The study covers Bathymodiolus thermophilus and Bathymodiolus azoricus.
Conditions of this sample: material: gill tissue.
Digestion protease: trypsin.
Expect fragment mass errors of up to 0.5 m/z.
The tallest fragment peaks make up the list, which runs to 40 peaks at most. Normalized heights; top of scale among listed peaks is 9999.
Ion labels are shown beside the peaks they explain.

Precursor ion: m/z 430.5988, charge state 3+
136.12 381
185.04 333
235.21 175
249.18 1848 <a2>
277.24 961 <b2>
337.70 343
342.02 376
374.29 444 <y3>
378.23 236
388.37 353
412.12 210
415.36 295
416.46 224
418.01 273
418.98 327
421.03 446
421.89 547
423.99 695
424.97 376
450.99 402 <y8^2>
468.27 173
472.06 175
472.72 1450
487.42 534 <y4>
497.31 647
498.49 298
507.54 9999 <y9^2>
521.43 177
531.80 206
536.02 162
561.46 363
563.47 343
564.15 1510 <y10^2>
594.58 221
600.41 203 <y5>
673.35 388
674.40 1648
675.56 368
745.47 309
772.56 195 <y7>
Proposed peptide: YLIKGDIINLK (confidence 0.99)
Elemental formula: C61H104N14O16
Mass error: -0.7 ppm
Bond coverage: 7 of 10
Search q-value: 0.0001
Observed mass: 1288.775 Da